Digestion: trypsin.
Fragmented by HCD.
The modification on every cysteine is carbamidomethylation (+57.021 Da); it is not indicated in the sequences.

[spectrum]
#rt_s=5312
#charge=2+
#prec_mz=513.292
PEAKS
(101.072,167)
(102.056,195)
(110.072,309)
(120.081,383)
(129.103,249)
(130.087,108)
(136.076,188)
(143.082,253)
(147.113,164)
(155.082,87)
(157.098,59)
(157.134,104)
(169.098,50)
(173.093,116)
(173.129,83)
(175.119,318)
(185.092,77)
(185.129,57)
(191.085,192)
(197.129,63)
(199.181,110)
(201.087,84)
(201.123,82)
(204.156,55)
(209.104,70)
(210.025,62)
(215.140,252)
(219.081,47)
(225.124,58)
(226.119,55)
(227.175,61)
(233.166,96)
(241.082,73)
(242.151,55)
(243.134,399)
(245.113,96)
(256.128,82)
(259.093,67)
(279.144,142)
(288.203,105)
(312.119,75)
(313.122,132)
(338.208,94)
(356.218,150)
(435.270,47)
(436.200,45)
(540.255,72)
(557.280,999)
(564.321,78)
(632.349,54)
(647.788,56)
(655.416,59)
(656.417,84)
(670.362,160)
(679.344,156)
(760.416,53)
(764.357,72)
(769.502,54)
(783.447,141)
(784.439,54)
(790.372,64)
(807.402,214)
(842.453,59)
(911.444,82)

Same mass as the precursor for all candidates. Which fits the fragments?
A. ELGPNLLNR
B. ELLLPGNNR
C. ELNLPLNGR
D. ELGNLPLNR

Selected: B, ELLLPGNNR. Series b and y, matched ions: 3 for A, 7 for B, 3 for C and 3 for D.

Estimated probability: 0.98
Annotation:
a1 102.06
y1 175.12
a2 215.14
b2-H2O 225.12
b2 243.13
y5(2+) 279.14
b3-H2O 338.21
b3 356.22
y5-NH3 540.26
y5 557.28
y6 670.36
y7 783.45